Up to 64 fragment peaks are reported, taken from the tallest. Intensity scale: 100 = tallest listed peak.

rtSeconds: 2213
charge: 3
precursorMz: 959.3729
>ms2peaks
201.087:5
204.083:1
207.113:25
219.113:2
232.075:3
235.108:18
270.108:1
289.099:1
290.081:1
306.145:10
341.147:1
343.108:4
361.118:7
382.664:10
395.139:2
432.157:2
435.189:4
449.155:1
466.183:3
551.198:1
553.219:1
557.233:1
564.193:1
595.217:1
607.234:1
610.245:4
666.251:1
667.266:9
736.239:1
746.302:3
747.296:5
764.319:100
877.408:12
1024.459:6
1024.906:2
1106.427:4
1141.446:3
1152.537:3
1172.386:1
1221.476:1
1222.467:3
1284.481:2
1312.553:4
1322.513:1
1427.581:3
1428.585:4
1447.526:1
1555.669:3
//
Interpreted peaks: 466.183 -> y3 | 553.219 -> y4 | 610.245 -> y5 | 667.266 -> y6 | 764.319 -> y7 | 382.664 -> y7²⁺ | 877.408 -> y8 | 1024.459 -> y9 | 1152.537 -> y10 | 1312.553 -> y11 | 1427.581 -> y12 | 1555.669 -> y13 | 1141.446 -> y19²⁺ | 1221.476 -> y20²⁺ | 235.108 -> b2 | 306.145 -> b3 | 435.189 -> b4 | 595.217 -> b5 | 666.251 -> b6 | 449.155 -> y3-NH3 | 746.302 -> y7-H2O | 747.296 -> y7-NH3 | 207.113 -> a2 | 201.087 -> internal AE | 219.113 -> internal FA | 232.075 -> internal C(+57.02)A | 289.099 -> internal C(+57.02)Q | 290.081 -> internal EC(+57.02) | 343.108 -> internal AEC(+57.02)-H2O | 361.118 -> internal AEC(+57.02) | 395.139 -> internal C(+57.02)AY | 432.157 -> internal AEC(+57.02)A | 564.193 -> internal DC(+57.02)C(+57.02)K | 1428.585 -> y12 13C
Candidates, best first:
* SFAEC(+57.02)AYGDC(+57.02)C(+57.02)KDC(+57.02)QFLPGGSMC(+57.02)R, 99%
Modified residues: carbamidomethylation on C5, carbamidomethylation on C10, carbamidomethylation on C11, carbamidomethylation on C14 and carbamidomethylation on C23
Calculated mass: 2875.0951 Da
Precursor mass error: +0.6 ppm
Intensity explained: 92%
Backbone bonds with an ion: 16 of 23
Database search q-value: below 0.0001

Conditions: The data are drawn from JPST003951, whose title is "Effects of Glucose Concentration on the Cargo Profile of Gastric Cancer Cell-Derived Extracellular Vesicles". Derived from Mus musculus. Experimental condition: strain: GAN-KP gastric cancer cells; material: extracellular vesicles from conditioned medium. Digested with trypsin. Acquisition was done on Q Exactive.